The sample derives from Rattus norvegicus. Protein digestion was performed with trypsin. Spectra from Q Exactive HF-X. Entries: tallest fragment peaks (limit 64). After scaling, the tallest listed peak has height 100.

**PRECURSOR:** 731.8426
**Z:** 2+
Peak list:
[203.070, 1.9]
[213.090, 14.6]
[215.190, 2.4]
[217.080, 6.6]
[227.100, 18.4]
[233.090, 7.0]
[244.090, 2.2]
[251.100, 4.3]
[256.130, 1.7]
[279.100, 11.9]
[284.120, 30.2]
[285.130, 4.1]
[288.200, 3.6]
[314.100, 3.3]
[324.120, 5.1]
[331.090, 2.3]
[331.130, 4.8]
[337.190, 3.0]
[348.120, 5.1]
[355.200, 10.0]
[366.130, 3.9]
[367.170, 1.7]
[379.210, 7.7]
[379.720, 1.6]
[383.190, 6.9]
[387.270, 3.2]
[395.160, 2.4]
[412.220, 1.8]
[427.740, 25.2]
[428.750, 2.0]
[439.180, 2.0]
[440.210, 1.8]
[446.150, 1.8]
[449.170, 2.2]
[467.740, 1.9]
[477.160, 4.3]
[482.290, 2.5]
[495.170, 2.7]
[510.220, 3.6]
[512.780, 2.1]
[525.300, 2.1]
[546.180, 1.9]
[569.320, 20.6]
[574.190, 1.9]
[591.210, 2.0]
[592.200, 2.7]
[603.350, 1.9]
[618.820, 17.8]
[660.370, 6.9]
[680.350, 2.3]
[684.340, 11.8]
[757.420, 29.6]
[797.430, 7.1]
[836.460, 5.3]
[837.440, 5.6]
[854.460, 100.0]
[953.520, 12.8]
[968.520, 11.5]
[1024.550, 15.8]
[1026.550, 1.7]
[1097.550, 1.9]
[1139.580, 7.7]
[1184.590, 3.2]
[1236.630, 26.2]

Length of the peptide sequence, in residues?
Residues: 13.

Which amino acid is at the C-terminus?
R (arginine).

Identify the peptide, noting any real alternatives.
YDSENPPGSEVLR
How sure: very strong, 99%

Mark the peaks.
288.200 (y2), 387.270 (y3), 603.350 (y5), 660.370 (y6), 757.420 (y7), 379.210 (y7++), 854.460 (y8), 427.740 (y8++), 968.520 (y9), 1097.550 (y10), 1184.590 (y11), 279.100 (b2), 366.130 (b3), 495.170 (b4), 836.460 (y8-H2O), 837.440 (y8-NH3), 348.120 (b3-H2O), 477.160 (b4-H2O), 591.210 (b5-H2O), 592.200 (b5-NH3), 251.100 (a2), 217.080 (internal SE), 446.150 (internal DSEN)